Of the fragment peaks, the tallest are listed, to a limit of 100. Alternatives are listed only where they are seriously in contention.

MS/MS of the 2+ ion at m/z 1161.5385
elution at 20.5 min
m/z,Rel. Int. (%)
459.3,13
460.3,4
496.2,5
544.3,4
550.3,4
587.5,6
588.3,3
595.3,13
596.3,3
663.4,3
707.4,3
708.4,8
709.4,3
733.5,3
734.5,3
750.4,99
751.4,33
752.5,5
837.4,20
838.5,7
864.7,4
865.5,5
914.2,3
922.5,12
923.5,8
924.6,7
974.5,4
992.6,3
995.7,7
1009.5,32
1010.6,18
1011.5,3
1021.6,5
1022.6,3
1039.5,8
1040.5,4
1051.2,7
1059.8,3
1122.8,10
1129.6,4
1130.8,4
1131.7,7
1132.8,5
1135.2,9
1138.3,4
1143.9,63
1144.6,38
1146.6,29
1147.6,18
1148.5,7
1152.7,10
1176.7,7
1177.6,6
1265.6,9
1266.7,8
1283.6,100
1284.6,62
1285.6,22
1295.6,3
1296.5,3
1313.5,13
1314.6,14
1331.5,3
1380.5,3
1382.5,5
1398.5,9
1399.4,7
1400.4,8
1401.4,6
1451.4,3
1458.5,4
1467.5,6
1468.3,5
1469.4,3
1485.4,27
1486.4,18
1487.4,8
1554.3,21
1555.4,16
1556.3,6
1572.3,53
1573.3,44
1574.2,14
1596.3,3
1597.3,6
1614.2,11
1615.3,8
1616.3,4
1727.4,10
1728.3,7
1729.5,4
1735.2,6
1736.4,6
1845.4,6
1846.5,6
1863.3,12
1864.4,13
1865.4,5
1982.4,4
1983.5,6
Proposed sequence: GFQYVLESDHHSGDYKHFR, 0.99
Elemental formula: C105H144N30O31
Calculated mass: 2321.0614 Da
Precursor error: +0.5 ppm
Bond coverage: 14 of 18
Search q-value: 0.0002
Measured neutral mass: 2321.062 Da
Stretches of unproven order: G1-Q3, H17-R19
Ions assigned: y(10) at 1283.6; y(5) at 750.4; y(10) 13C at 1284.6; y(5) 13C at 751.4; y(8) at 1009.5; y(9) at 1146.6; y(12) at 1485.4; b(7) at 837.4; y(9) 13C at 1147.6; y(8) 13C at 1010.6; y(12) 13C at 1486.4; b(11) 13C at 1314.6; b(11) at 1313.5; y(3) at 459.3; b(5) at 595.3; y(7) at 922.5; parent-H2O 2+ at 1152.7; y(10)-H2O at 1265.6; y(11) at 1398.5; y(7) 13C at 923.5; b(6) at 708.4; b(9) at 1039.5; b(10) at 1176.7; y(16) 2+ at 995.7; b(7) 13C at 838.5; y(11) 13C at 1399.4; y(4) at 587.5; b(10) 13C at 1177.6; b(9)-H2O at 1021.6; b(12)-H2O at 1382.5; b(4) at 496.2; y(6) at 865.5; b(9) 13C at 1040.5; y(3) 13C at 460.3; y(9)-NH3 at 1129.6; y(5)-NH3 at 733.5; b(9)-H2O 13C at 1022.6; b(11)-H2O at 1295.6; b(5) 13C at 596.3; b(6) 13C at 709.4; y(15) 2+ at 914.2; y(4) 13C at 588.3; y(11)-H2O at 1380.5

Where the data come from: Species of origin: Rattus norvegicus. Recorded for this sample: strain: Brown Norway; material: retina. The protein sample was treated with trypsin for digestion. The instrument was LTQ Orbitrap Velos. MS2 resolution: low (0.5 m/z tolerance).